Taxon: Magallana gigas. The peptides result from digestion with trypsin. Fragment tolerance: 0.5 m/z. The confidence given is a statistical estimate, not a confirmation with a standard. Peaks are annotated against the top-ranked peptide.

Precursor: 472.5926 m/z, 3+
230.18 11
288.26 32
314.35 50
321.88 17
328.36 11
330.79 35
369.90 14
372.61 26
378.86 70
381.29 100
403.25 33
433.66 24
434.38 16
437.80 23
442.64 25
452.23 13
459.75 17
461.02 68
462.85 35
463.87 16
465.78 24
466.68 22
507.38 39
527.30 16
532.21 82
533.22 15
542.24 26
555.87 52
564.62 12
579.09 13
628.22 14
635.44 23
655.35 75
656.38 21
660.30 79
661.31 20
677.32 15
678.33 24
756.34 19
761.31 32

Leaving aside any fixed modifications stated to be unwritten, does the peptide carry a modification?
The answer is no.

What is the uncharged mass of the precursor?
Neutral mass = 3 × (m/z − 1.00728) = 1414.756 Da.

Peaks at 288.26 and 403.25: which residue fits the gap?
That is a gap of 114.99, so it matches aspartate (D) (residue mass 115.03).

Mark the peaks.
y2+ = 288.26, b6++ = 328.36, y5++ = 330.79, b7-H2O++ = 369.90, b7++ = 378.86, y6++ = 381.29, y3+ = 403.25, b8-H2O++ = 433.66, y7++ = 437.80, b8++ = 442.64, b9++ = 507.38, y4+ = 532.21, y4+ M+1 = 533.22, b5+ = 542.24, b10-H2O++ = 555.87, b10++ = 564.62, y11-H2O++ = 635.44, b6+ = 655.35, b6+ M+1 = 656.38, y5+ = 660.30, y5+ M+1 = 661.31, b7+ = 756.34, y6+ = 761.31

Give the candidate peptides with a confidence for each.
KLGGWITQEDLR
Confidence in the match: 99%
Other contenders: none

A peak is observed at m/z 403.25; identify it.
m/z 403.25 corresponds to y3+, i.e. the last 3 residues (DLR), charge 1+.

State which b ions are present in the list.
b5, b6, b7, b8, b9 and b10.

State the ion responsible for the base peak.
The m/z 381.29 peak is y6++, meaning the last 6 residues (TQEDLR), charge 2+.

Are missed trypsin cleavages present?
Yes; the enzyme missed 1, after K1.